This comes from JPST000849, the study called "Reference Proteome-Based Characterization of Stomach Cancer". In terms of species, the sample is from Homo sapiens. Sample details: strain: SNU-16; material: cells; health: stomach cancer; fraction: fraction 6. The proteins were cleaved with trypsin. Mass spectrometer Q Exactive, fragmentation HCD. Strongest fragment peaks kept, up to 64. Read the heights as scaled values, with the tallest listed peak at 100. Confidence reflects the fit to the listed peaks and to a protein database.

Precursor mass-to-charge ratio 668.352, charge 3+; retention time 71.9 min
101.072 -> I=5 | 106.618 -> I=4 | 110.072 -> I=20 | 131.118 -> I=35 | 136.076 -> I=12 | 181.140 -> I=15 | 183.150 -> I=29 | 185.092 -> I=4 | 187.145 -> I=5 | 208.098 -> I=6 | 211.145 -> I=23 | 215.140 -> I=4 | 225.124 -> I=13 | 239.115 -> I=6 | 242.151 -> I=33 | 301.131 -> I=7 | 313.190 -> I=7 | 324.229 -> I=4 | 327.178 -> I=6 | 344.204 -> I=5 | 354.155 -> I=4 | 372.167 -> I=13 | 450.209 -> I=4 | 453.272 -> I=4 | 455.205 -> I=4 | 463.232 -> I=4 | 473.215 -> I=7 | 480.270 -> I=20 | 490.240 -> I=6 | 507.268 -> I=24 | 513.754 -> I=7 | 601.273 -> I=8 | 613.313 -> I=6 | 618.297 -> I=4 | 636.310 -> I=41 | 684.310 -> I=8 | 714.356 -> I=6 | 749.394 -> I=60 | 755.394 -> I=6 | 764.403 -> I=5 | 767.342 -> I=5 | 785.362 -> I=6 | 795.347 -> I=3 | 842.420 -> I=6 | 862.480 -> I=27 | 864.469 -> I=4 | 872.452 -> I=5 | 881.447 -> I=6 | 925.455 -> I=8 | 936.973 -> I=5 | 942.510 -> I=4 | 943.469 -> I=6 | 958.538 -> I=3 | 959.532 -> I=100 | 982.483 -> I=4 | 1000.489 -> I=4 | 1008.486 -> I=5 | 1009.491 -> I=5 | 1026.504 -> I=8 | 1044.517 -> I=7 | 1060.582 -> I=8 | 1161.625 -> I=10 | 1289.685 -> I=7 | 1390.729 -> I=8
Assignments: 181.140 [y(1)]; 344.204 [y(2)]; 507.268 [y(3)]; 636.310 [y(4)]; 749.394 [y(5)]; 862.480 [y(6)]; 959.532 [y(7)]; 480.270 [y(7)^2]; 1060.582 [y(8)]; 1161.625 [y(9)]; 1289.685 [y(10)]; 1390.729 [y(11)]; 764.403 [y(12)^2]; 881.447 [y(14)^2]; 242.151 [b(2)]; 313.190 [b(3)]; 613.313 [b(5)]; 714.356 [b(6)]; 842.420 [b(7)]; 943.469 [b(8)]; 1044.517 [b(9)]; 327.178 [y(2)-17]; 490.240 [y(3)-17]; 618.297 [y(4)-18]; 942.510 [y(7)-17]; 755.394 [y(12)-18^2]; 872.452 [y(14)-18^2]; 936.973 [y(15)-17^2]; 225.124 [b(2)-17]; 925.455 [b(8)-18]; 463.232 [b(8)-18^2]; 1026.504 [b(9)-18]; 513.754 [b(9)-18^2]; 183.150 [int. PL-28]; 211.145 [int. PL]; 239.115 [int. HT]; 301.131 [int. YH]; 324.229 [int. PLI]; 372.167 [int. AYH]; 453.272 [int. PLIE]; 473.215 [int. AYHT]; 101.072 [immonium Q]; 110.072 [immonium H]; 136.076 [immonium Y]
Matches:
1) LQAYHTQTTPLIEYYR[Label:13C(6)] (confidence 99%)
Molecular formula: C86[13C]6H137N23O27; Calculated monoisotopic mass: 2002.0256 Da; Bond coverage: 14 of 15; Neutral mass: 2002.034 Da; Residues whose order the peaks leave open: L1-Q2